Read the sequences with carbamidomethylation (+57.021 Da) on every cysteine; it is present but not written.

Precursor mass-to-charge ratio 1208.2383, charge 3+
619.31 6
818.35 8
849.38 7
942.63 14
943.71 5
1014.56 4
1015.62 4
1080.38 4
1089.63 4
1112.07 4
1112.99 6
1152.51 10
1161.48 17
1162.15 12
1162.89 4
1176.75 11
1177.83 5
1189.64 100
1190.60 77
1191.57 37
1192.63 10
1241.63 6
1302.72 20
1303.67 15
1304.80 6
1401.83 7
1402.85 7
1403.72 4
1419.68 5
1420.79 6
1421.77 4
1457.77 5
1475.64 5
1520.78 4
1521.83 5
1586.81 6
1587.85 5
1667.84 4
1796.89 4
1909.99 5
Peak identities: y(6) (619.31) | y(11) (1189.64) | y(12) +I (1302.72) | y(13) +V (1401.83) | y(15) +GQ (1586.81) | b(9) (1080.38) | b(12) +EPL (1419.68) | b(13) +T (1520.78) | b(14) +F (1667.84) | b(21)++ (1161.48) | b(21)-H2O++ or b(21)-NH3++ (1152.51) | y(11) M+1 (1190.60) | y(12) M+1 (1303.67) | y(13) M+1 (1402.85) | y(15) M+1 (1587.85)
Possible sequences:
#1 EFDSSWDRGEPLTFQLGAGQVIPGWDDGVQGMK [probable]
PTMs: none
Backbone bonds with an ion: 9 of 32
Precursor neutral mass: 3621.693 Da

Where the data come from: This one is from Cutibacterium granulosum DSM 20700. Digestion protease: trypsin. Note that the data were acquired on Orbitrap Fusion Lumos with CID fragmentation. Fragment m/z values are accurate only to about 0.5.